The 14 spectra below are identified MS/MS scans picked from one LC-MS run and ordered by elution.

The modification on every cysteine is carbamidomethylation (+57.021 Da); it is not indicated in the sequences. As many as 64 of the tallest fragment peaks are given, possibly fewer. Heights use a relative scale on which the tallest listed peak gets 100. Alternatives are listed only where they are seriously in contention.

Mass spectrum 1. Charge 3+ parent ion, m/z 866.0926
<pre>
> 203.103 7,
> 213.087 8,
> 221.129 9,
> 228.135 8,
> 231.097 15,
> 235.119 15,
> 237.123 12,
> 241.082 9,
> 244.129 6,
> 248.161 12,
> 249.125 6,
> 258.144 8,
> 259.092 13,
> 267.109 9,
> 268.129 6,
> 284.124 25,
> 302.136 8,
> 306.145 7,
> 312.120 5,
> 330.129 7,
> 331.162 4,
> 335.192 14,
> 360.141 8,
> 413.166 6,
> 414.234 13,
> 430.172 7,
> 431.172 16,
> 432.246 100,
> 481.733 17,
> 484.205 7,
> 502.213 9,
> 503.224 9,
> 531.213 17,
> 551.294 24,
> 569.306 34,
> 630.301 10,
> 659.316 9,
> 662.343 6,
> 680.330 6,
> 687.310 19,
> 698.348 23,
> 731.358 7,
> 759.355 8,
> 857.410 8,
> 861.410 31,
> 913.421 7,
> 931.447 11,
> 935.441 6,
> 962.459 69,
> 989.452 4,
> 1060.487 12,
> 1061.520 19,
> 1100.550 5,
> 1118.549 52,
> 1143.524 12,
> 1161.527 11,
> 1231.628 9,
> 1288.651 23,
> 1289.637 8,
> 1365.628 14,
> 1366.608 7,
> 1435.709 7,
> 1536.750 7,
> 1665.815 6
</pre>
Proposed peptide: ATEEASDKVETFGLGVTYEHPSTK
How sure: 0.99
Mods: none; Theoretical neutral mass: 2595.2340 Da; Backbone bonds with an ion: 17 of 23
Matched peaks: int. TE-CO 203.103 | int. TE-H2O 213.087 | int. TF-CO 221.129 | int. GLG 228.135 | int. TE 231.097 | int. HP 235.119 | int. EE-H2O 241.082 | int. DK 244.129 | y2 248.161 | int. TF 249.125 | int. GVT 258.144 | int. EE 259.092 | int. EH 267.109 | b3-H2O 284.124 | b3 302.136 | int. TFG 306.145 | int. EEA-H2O 312.120 | int. EEA 330.129 | int. SDK 331.162 | y3 335.192 | int. TEE 360.141 | b4-H2O 413.166 | y4-H2O 414.234 | int. YEH 430.172 | b4 431.172 | y4 432.246 | y8++ 481.733 | b5-H2O 484.205 | b5 502.213 | y5-H2O 551.294 | y5 569.306 | y6-H2O 680.330 | y6 698.348 | b15-H2O++ 759.355 | y7 861.410 | b9-H2O 913.421 | b9 931.447 | y8 962.459 | b10 1060.487 | y9 1061.520 | y10-H2O 1100.550 | y10 1118.549 | b11-H2O 1143.524 | b11 1161.527 | y11 1231.628 | y12 1288.651 | b13 1365.628 | y13 1435.709 | y14 1536.750 | y15 1665.815

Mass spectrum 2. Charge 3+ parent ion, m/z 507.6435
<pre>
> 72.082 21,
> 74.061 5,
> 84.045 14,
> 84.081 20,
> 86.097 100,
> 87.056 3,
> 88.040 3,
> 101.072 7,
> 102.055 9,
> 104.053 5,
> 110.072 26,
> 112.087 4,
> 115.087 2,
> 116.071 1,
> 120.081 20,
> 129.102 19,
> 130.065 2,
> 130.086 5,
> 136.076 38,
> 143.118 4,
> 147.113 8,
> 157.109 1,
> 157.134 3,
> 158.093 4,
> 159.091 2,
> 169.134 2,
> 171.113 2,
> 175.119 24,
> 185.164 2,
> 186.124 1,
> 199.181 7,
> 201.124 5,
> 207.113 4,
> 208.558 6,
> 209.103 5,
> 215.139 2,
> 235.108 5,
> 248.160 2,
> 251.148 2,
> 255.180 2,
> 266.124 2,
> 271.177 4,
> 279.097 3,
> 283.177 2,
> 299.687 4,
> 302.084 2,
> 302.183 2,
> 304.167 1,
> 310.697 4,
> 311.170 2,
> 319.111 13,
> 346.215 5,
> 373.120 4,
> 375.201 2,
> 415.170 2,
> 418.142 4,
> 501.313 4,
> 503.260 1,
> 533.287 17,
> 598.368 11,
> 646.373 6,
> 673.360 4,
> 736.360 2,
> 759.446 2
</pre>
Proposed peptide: KLIHQAALLGGMIR
How sure: 0.90
Mods: none; Theoretical neutral mass: 1519.9021 Da; Backbone bonds with an ion: 6 of 13
Matched peaks: Imm-Q-NH3 84.045 | Imm-K-NH3 84.081 | Imm-L/I 86.097 | Imm-Q 101.072 | Imm-M 104.053 | Imm-H 110.072 | Imm-R-NH3 112.087 | y1-H2O 157.109 | y1-NH3 158.093 | b3-H2O++ 169.134 | y1 175.119 | y2-NH3 271.177 | b5-NH3++ 302.183 | b5++ 310.697 | b6++ 346.215 | y5 533.287 | y6 646.373 | y7 759.446

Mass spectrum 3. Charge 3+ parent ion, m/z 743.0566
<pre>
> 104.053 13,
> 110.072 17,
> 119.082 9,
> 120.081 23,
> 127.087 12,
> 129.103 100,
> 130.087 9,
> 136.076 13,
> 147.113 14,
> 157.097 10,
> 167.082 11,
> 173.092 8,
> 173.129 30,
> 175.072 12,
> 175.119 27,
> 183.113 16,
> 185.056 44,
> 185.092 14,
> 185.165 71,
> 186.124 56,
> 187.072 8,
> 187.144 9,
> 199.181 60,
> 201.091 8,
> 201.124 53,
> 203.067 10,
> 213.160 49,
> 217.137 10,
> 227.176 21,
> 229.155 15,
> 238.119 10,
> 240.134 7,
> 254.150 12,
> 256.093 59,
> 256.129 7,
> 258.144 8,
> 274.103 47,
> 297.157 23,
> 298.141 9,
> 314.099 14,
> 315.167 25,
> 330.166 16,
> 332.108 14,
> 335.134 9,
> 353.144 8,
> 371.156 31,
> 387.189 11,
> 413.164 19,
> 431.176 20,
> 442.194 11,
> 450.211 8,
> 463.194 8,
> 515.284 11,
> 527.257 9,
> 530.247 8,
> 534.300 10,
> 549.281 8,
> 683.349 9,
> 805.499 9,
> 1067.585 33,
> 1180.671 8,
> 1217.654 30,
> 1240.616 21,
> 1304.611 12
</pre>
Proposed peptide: DSAMIDDTVVIPSHQVSTLAK
How sure: 0.90
Mods: none; Theoretical neutral mass: 2226.1202 Da; Backbone bonds with an ion: 5 of 20
Matched peaks: Imm-M 104.053 | Imm-H 110.072 | y1-H2O 129.103 | y1-NH3 130.087 | y1 147.113 | a2 175.072 | b2-H2O 185.056 | y2-NH3 201.124 | b2 203.067 | b3-H2O 256.093 | b3 274.103 | int. QVS-H2O 297.157 | int. DDT-H2O 314.099 | int. QVS 315.167 | int. DDT 332.108 | int. DDTV 431.176 | int. PSHQ 450.211 | y10++ 534.300 | int. PSHQV 549.281 | y10 1067.585 | y11 1180.671

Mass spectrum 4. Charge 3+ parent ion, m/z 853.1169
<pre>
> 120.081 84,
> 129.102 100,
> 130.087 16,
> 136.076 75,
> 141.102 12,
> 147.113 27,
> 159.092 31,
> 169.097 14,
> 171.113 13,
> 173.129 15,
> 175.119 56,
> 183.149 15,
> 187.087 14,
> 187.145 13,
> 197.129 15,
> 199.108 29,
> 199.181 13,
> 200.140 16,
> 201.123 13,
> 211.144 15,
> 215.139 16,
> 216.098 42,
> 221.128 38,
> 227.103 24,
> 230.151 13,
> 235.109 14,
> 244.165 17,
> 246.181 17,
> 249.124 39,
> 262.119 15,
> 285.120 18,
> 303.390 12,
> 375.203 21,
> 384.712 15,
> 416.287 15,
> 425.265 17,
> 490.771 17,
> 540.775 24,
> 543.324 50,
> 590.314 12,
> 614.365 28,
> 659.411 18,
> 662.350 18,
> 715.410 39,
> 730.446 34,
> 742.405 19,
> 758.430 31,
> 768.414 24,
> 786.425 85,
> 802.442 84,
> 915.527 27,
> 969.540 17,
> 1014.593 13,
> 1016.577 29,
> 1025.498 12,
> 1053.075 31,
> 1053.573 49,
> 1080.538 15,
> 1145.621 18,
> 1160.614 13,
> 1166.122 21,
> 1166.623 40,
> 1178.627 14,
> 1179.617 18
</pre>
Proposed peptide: RPLGNFTPPPTYAETLSTAPLASR
How sure: 0.90
Mods: none; Theoretical neutral mass: 2556.3336 Da; Backbone bonds with an ion: 11 of 23
Matched peaks: Imm-F 120.081 | Imm-Y 136.076 | y1 175.119 | b7-H2O++ 384.712 | b9++ 490.771 | y5 543.324 | y6 614.365 | b12-H2O++ 662.350 | y7 715.410 | a7 758.430 | b7-H2O 768.414 | b7 786.425 | y8 802.442 | y9 915.527 | y10 1016.577 | y11 1145.621 | b11-H2O 1160.614 | b11 1178.627

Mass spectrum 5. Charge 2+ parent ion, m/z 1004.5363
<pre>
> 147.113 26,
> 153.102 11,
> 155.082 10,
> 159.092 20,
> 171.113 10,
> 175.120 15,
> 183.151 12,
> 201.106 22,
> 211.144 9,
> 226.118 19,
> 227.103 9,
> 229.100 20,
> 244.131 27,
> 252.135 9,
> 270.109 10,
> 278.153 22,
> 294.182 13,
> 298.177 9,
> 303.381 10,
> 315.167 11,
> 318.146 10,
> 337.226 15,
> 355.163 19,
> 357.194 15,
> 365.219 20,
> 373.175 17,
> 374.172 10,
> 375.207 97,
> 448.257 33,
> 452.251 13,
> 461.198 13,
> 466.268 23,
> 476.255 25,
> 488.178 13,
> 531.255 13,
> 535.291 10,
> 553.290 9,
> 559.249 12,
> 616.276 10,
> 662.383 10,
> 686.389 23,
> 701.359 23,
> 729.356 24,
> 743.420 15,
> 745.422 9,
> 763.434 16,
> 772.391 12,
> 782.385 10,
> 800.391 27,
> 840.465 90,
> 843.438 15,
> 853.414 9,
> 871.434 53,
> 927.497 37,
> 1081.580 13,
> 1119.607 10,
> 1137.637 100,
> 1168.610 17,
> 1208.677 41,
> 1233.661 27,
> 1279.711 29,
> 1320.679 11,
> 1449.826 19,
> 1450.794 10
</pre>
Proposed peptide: KDEWGLAAPISPGPLTPMK
How sure: 0.99
Mods: none; Theoretical neutral mass: 2007.0499 Da; Backbone bonds with an ion: 15 of 18
Matched peaks: y1 147.113 | int. PG 155.082 | Imm-W 159.092 | int. GL 171.113 | int. PI-CO 183.151 | int. PM-CO 201.106 | int. PI 211.144 | b2-H2O 226.118 | b2-NH3 227.103 | int. PM 229.100 | b2 244.131 | int. PGP 252.135 | y2 278.153 | int. PIS 298.177 | b3-H2O 355.163 | y3-H2O 357.194 | int. PGPL 365.219 | b3 373.175 | y3 375.207 | int. PISPG 452.251 | int. PGPLT 466.268 | y4 476.255 | int. DEWG 488.178 | a4 531.255 | b4 559.249 | b5 616.276 | y6 686.389 | b14-H2O++ 701.359 | b6 729.356 | y7 743.420 | b7-H2O 782.385 | b7 800.391 | y8 840.465 | a8 843.438 | b8-H2O 853.414 | b8 871.434 | y9 927.497 | b10 1081.580 | y11-H2O 1119.607 | y11 1137.637 | b11 1168.610 | y12 1208.677 | y13 1279.711 | y15 1449.826

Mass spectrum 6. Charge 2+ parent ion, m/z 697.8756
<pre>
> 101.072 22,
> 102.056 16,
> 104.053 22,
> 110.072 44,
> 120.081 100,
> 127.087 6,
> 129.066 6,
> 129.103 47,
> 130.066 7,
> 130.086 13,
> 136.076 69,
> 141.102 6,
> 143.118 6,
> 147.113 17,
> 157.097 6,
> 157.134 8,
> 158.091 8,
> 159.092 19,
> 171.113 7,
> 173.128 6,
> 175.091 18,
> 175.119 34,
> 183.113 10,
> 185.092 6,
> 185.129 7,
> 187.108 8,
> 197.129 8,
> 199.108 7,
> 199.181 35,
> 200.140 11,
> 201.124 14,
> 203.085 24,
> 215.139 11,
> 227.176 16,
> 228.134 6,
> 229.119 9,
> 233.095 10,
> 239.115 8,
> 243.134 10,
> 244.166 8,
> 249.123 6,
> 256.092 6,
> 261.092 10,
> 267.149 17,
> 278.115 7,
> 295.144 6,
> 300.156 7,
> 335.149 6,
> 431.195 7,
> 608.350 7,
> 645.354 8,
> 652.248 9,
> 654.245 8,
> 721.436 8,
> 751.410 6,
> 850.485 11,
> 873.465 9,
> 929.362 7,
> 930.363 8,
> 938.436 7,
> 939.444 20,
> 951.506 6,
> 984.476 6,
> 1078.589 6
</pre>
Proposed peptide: FFQVDIAENALK
How sure: 0.90
Mods: none; Theoretical neutral mass: 1393.7242 Da; Backbone bonds with an ion: 4 of 11
Matched peaks: Imm-Q 101.072 | Imm-E 102.056 | Imm-F 120.081 | y1-H2O 129.103 | y1-NH3 130.086 | y1 147.113 | a2 267.149 | b2 295.144 | y6 645.354 | y8 873.465

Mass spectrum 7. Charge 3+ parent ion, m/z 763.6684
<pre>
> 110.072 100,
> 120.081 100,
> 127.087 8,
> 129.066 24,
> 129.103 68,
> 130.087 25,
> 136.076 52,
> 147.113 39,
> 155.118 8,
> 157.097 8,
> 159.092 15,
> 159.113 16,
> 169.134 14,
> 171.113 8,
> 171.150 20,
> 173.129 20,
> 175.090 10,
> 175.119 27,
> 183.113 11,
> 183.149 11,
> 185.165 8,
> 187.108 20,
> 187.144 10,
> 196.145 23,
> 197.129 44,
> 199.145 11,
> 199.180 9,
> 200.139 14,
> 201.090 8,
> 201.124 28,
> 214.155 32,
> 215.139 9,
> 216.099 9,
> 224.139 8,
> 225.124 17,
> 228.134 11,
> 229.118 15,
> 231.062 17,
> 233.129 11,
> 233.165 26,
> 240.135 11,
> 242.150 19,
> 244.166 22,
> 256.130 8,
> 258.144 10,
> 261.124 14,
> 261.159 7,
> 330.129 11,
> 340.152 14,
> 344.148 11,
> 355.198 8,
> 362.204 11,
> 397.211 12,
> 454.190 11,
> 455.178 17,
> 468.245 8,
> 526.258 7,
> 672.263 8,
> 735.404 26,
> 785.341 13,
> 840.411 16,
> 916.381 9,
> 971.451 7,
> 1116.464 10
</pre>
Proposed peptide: GSSHSTDLMEAMAMGSVEASYK
How sure: 0.90
Mods: none; Theoretical neutral mass: 2287.9759 Da; Backbone bonds with an ion: 9 of 21
Matched peaks: Imm-H 110.072 | y1-H2O 129.103 | y1-NH3 130.087 | Imm-Y 136.076 | y1 147.113 | y3 397.211 | y4 468.245 | b7 672.263 | b8 785.341 | y8 840.411 | b9 916.381 | y9 971.451 | b11 1116.464

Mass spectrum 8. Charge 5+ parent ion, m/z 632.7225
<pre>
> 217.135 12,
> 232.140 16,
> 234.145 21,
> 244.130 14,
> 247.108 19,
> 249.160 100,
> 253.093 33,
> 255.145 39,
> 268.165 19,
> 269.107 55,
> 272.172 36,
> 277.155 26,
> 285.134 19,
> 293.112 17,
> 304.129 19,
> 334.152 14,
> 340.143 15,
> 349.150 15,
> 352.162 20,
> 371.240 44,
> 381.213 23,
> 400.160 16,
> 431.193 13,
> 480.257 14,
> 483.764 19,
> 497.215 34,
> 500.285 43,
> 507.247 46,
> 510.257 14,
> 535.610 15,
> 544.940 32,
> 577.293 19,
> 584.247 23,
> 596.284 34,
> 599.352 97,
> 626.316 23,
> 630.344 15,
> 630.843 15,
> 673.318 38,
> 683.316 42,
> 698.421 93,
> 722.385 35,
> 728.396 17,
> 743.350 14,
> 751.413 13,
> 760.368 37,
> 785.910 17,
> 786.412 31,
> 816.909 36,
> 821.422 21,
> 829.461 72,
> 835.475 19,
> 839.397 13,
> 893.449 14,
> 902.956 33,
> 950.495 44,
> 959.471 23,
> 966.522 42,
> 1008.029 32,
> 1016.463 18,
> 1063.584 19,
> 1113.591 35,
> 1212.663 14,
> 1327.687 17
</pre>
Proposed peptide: MHAAYVRPGGVHQDLPLGLMDDIYEFSK
How sure: 0.90
Mods: none; Theoretical neutral mass: 3158.5318 Da; Backbone bonds with an ion: 12 of 27
Matched peaks: y2 234.145 | int. PLG 268.165 | b2 269.107 | b3 340.143 | y3 381.213 | b14+++ 507.247 | y4 510.257 | b15+++ 544.940 | b16+++ 577.293 | b6 673.318 | b14++ 760.368 | y6 786.412 | b15++ 816.909 | b18++ 950.495 | y8 1016.463

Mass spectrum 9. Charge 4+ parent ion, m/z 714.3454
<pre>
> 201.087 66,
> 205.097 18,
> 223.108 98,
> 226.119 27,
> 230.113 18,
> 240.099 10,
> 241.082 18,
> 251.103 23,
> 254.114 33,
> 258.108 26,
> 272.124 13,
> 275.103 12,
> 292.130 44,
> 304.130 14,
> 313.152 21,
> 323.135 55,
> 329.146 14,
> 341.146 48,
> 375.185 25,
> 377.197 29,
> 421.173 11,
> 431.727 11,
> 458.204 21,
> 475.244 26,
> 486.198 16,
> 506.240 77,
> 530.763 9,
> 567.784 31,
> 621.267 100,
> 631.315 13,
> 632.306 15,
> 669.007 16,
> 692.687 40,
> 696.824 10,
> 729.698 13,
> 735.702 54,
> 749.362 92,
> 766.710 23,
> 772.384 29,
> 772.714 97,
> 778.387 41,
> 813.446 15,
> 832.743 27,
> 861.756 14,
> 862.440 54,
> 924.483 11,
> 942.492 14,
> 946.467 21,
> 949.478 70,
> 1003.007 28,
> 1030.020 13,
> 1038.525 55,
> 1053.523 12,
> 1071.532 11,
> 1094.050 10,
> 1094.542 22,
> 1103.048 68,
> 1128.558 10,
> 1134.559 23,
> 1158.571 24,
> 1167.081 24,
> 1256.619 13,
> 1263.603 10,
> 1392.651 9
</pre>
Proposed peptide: EAASYQEALTRLEEEGQSLKDEMAR
How sure: 0.99
Mods: none; Theoretical neutral mass: 2853.3451 Da; Backbone bonds with an ion: 17 of 24
Matched peaks: b2 201.087 | int. SY-CO 223.108 | int. AAS 230.113 | int. QE-H2O 240.099 | int. SY 251.103 | b3-H2O 254.114 | int. QE 258.108 | b3 272.124 | int. YQ 292.130 | int. QEA 329.146 | b4-H2O 341.146 | y6++ 375.185 | y3 377.197 | int. YQE 421.173 | y7++ 431.727 | y8++ 475.244 | y4 506.240 | y9-NH3++ 530.763 | y10++ 567.784 | y5 621.267 | y16+++ 631.315 | y11++ 632.306 | y17+++ 669.007 | y18+++ 692.687 | y12++ 696.824 | y19+++ 735.702 | y6 749.362 | y20+++ 778.387 | y21+++ 832.743 | y22+++ 861.756 | y7 862.440 | y16++ 946.467 | y8 949.478 | y17++ 1003.007 | y18-NH3++ 1030.020 | y18++ 1038.525 | y19-H2O++ 1094.050 | y19-NH3++ 1094.542 | y19++ 1103.048 | y10 1134.559 | y20-NH3++ 1158.571 | y20++ 1167.081 | y11 1263.603 | y12 1392.651

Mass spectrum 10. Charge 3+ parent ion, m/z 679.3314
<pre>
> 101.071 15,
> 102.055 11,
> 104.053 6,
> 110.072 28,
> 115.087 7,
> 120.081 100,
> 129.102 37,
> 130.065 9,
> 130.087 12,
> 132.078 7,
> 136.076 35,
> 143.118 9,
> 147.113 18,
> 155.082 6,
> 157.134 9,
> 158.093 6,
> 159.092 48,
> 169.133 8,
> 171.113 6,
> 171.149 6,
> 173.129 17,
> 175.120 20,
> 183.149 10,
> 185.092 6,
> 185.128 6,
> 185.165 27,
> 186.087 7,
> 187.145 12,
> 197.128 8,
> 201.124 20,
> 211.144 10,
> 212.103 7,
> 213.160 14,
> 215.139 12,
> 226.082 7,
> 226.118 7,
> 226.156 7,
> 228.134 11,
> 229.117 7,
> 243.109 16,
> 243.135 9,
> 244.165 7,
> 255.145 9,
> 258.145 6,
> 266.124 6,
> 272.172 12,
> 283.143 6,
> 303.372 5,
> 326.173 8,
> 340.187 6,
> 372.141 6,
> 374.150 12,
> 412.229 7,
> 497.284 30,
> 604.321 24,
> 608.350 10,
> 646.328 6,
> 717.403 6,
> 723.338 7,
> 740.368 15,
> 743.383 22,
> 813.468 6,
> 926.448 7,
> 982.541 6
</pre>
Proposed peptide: NQMLLEFSFWNEPQPR
How sure: 0.90
Mods: none; Theoretical neutral mass: 2034.9622 Da; Backbone bonds with an ion: 7 of 15
Matched peaks: Imm-Q 101.071 | Imm-E 102.055 | Imm-M 104.053 | Imm-F 120.081 | y1-NH3 158.093 | Imm-W 159.092 | y1 175.120 | b2-NH3 226.082 | b2 243.109 | y2-NH3 255.145 | y2 272.172 | b3 374.150 | y4 497.284 | y6-NH3 723.338 | y6 740.368 | y7 926.448

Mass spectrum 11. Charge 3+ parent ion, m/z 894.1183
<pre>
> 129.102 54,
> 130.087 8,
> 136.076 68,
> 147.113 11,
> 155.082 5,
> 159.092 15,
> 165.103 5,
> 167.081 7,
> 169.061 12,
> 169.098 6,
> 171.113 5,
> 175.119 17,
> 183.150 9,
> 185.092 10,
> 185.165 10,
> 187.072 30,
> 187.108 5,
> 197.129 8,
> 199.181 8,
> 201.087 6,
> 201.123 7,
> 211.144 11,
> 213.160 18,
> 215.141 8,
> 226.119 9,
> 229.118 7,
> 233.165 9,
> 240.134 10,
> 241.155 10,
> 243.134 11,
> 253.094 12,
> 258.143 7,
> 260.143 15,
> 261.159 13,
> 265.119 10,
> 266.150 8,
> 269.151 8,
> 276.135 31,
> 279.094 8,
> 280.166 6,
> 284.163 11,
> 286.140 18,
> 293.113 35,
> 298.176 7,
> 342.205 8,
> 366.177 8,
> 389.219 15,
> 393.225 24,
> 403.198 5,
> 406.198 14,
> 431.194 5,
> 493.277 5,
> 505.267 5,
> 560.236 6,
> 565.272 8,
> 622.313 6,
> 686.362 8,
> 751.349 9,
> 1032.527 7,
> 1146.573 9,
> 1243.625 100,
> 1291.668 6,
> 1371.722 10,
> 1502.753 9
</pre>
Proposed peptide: EGVYELVIFQMKPGGPALWGDAFR
How sure: 0.90
Mods: none; Theoretical neutral mass: 2679.3519 Da; Backbone bonds with an ion: 11 of 23
Matched peaks: Imm-Y 136.076 | int. PG 155.082 | Imm-W 159.092 | b2-H2O 169.061 | int. PA 169.098 | y1 175.119 | int. LV-CO 185.165 | b2 187.072 | int. LV 213.160 | int. EL-CO 215.141 | int. GPA 226.119 | int. IF-CO 233.165 | int. EL 243.134 | a3 258.143 | int. MK 260.143 | int. IF 261.159 | int. YE-CO 265.119 | int. FQ 276.135 | b3 286.140 | int. YE 293.113 | int. ELV 342.205 | int. IFQ 389.219 | y3 393.225 | int. YEL 406.198 | b4-H2O 431.194 | int. PGGPAL 493.277 | int. VYEL 505.267 | b5-H2O 560.236 | y5 565.272 | y12++ 622.313 | y13++ 686.362 | y6 751.349 | y9 1032.527 | y11 1146.573 | y12 1243.625 | y13 1371.722 | y14 1502.753

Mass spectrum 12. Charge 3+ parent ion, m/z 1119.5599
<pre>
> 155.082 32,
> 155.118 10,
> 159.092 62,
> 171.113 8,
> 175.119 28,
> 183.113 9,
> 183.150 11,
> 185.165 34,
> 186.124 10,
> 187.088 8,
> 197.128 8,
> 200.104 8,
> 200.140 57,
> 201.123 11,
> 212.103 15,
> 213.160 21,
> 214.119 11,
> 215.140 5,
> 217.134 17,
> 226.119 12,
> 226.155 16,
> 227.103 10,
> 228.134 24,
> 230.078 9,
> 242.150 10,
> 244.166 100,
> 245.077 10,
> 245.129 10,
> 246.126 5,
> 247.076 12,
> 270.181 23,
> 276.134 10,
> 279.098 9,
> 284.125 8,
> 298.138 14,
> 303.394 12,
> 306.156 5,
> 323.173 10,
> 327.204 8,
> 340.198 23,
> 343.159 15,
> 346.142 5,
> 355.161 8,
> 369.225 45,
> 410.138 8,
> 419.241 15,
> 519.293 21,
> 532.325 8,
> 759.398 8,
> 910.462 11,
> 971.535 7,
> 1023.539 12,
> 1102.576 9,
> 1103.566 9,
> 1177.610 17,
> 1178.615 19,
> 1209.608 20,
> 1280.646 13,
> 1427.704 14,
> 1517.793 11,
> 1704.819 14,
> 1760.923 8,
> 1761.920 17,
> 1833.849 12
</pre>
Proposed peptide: LVGVGPEALGLQEFLEGGYFAGELYLDESKR
How sure: 0.90
Mods: none; Theoretical neutral mass: 3355.6976 Da; Backbone bonds with an ion: 11 of 30
Matched peaks: y1 175.119 | a2 185.165 | b2 213.160 | int. GVG 214.119 | int. ALG 242.150 | b3 270.181 | int. FAG 276.134 | int. GPE 284.125 | int. PEA 298.138 | int. GPEA 355.161 | y4 519.293 | y7 910.462 | y8 1023.539 | y10 1209.608 | y11 1280.646 | y12 1427.704 | y15 1704.819 | y16 1833.849

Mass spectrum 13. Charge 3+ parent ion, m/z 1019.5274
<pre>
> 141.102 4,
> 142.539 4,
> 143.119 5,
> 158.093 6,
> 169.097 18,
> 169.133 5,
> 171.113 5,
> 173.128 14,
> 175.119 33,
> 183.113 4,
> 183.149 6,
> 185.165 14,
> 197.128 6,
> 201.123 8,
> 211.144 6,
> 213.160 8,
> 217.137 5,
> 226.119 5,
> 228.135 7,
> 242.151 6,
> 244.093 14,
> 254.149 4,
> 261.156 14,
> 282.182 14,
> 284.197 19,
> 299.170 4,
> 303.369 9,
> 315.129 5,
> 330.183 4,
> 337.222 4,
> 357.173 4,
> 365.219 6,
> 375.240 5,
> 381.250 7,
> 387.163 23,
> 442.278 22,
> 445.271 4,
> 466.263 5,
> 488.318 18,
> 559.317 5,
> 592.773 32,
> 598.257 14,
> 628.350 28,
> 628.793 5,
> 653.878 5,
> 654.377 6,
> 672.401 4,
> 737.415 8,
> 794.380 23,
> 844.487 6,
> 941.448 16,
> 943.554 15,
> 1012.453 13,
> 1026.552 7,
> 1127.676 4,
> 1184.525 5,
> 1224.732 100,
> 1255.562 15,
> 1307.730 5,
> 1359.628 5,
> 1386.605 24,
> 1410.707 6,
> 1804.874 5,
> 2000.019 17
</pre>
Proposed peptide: RDDPNPVFNEAMIFSVPAIVLQDLSLR
How sure: 0.99
Mods: none; Theoretical neutral mass: 3055.5801 Da; Backbone bonds with an ion: 14 of 26
Matched peaks: int. PA-CO 141.102 | y1-NH3 158.093 | int. PA 169.097 | int. PV-CO 169.133 | int. LS-CO 173.128 | y1 175.119 | int. LS-H2O 183.113 | int. IV-CO 185.165 | int. PV 197.128 | int. LS 201.123 | int. IV 213.160 | int. LQ 242.151 | int. NE 244.093 | int. PAI 282.182 | int. AIV 284.197 | int. NEA 315.129 | y3 375.240 | int. VPAI 381.250 | b3 387.163 | y4 488.318 | b10++ 592.773 | b5 598.257 | y12-NH3++ 653.878 | y12-NH3++ iso1 654.377 | b7 794.380 | y7 844.487 | b8 941.448 | y8 943.554 | y10 1127.676 | b10 1184.525 | y11 1224.732 | b11 1255.562 | b12 1386.605

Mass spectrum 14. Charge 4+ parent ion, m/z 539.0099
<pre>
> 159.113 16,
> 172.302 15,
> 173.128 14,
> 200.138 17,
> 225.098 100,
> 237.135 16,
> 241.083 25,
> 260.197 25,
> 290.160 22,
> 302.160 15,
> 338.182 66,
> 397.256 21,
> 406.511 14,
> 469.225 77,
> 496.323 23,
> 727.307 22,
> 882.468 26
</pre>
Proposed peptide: HSLMEEEESAKAEADVHIK
How sure: 0.90
Mods: none; Theoretical neutral mass: 2152.0106 Da; Backbone bonds with an ion: 8 of 18
Matched peaks: int. AK 200.138 | b2 225.098 | int. VH 237.135 | y2 260.197 | b3 338.182 | y3 397.256 | b4 469.225 | y4 496.323 | b6 727.307 | y8 882.468

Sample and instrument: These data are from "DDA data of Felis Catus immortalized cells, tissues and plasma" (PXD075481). The sample originates from Felis catus. Resource study building a PeptideAtlas of the domestic cat proteome from immortalized feline cell lines, several tissues and serum using DDA proteomics. Tissues come from a single healthy cat, acquired as technical replicate runs; the aim is identification coverage, not comparison between groups. The sample: material: brain tissue; health: healthy. The digest was prepared with trypsin. The instrument in this experiment was Q Exactive HF; ions were fragmented by HCD.